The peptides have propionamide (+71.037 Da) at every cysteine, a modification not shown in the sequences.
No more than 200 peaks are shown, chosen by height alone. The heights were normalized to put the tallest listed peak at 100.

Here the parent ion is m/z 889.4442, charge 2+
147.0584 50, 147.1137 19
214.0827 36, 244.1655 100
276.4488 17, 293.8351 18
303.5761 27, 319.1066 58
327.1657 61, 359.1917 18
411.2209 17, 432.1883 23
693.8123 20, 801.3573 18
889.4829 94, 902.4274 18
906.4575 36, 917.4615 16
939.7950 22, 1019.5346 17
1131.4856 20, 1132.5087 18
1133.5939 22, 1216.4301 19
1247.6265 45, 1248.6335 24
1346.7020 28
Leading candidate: SGCIVNNLAEFTVDPK
Chance of being right: 0.99
Other candidates: none
PTMs: only the fixed ones
Calculated mass: 1776.8716 Da
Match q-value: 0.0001
Source protein: Filamin B (FLNB, E1BKX7)
Taxon: Bos taurus
Measured neutral mass: 1776.874 Da
Order not fixed by the main ion series: S1-C3, A9-V13
Matched peaks: 147.1137 y1 +K; 244.1655 y2 +P; 359.1917 y3 +D; 906.4575 y8; 1019.5346 y9 +L; 1133.5939 y10 +N; 1247.6265 y11 +N; 1346.7020 y12 +V; 319.1066 b3 +SGC; 432.1883 b4 +I; 1248.6335 y11 iso1

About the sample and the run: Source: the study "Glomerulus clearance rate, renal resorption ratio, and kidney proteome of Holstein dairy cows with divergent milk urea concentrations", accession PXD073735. The biological source of the sample is Bos taurus. Sample conditions: strain: German Holstein; material: kidney cortex and medulla; medium: total mixed ration, 15% crude protein. The protein sample was treated with trypsin for digestion. The data come from Q Exactive HF.